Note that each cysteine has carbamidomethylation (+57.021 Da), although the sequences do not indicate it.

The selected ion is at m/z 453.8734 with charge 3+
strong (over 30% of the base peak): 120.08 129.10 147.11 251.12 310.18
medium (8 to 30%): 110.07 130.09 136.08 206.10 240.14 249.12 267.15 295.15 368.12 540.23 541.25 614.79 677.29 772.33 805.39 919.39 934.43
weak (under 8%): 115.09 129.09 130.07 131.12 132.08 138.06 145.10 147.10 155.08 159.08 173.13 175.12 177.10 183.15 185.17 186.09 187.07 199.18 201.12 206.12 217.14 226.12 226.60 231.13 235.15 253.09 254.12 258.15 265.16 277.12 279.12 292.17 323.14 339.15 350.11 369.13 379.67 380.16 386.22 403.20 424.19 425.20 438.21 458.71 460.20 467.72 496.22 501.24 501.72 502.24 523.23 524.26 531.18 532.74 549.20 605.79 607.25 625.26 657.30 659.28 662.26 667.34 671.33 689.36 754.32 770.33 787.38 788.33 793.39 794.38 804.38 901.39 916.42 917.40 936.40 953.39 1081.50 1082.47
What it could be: {"MFFEKHDDYK": "very high, 99%"}
PTMs: none
Bonds covered: 9 of 9
Observed mass: 1358.598 Da
Stretches of unproven order: none
Peaks accounted for:
ion	m/z
imm H	110.07
imm F	120.08
y1-H2O	129.10
y1-NH3	130.09
imm Y	136.08
y1	147.11
int(EK-H2O)	240.14
int(FE-CO)	249.12
a2	251.12
int(HD)	253.09
int(EK)	258.15
int(FF-CO)	267.15
int(FE)	277.12
b2	279.12
y2-H2O	292.17
int(FF)	295.15
y2	310.18
y5^2+	339.15
int(HDD)	368.12
y6^2+	403.20
int(FFE)	424.19
y3	425.20
y7-H2O^2+	458.71
y7^2+	467.72
int(KHDD)	496.22
int(HDDY)	531.18
y8-NH3^2+	532.74
y4	540.23
y8^2+	541.25
b9^2+	607.25
y9^2+	614.79
y5-H2O	659.28
y5	677.29
y6-H2O	787.38
y6	805.39
y7-H2O	916.42
b7-H2O	917.40
y7	934.43
y8	1081.50

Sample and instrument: Organism: Arabidopsis thaliana. Recorded for this sample: strain: Col-0; genotype: wild type; treatment: 15N metabolic labelling. Digestion protease: trypsin. Instrument used: Orbitrap Exploris 240. Fragmentation used: HCD.